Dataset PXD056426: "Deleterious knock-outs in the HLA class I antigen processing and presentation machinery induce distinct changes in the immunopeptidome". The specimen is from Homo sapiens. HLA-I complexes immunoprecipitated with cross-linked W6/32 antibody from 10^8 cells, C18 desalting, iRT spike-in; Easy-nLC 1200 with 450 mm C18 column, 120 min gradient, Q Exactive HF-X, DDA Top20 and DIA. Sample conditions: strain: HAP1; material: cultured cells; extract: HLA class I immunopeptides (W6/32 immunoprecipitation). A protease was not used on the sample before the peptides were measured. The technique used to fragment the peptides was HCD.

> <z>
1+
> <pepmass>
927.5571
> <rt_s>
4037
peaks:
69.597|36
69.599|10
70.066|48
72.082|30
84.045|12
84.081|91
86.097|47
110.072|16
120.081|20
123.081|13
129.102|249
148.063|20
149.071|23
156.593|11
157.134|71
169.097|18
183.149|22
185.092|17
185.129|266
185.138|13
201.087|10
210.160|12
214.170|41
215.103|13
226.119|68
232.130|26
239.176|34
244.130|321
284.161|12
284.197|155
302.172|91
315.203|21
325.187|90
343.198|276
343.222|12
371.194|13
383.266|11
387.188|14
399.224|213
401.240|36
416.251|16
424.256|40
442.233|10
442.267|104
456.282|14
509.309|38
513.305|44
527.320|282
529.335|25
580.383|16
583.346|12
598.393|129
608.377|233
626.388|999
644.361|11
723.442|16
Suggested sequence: AIVDKVPSV (0.99)
PTMs: none | Molecular formula: C42H74N10O13 | Theoretical neutral mass: 926.5437 Da | Intensity explained: 79% | Backbone bonds with an ion: 6 of 8 | Measured neutral mass: 926.550 Da
Fragment matches: 70.066: P immonium, 72.082: V immonium, 84.081: K-NH3 immonium, 86.097: L/I immonium, 157.134: a(2), 185.092: int PS, 185.129: b(2), 215.103: int VD, 244.130: int DK, 284.161: y(3)-H2O, 284.197: b(3), 302.172: y(3), 343.198: int VDK, 399.224: b(4), 401.240: y(4), 442.267: int VDKV, 456.282: int IVDK, 509.309: b(5)-H2O, 527.320: b(5), 529.335: y(5), 598.393: a(6), 608.377: b(6)-H2O, 626.388: b(6), 644.361: y(6), 723.442: b(7)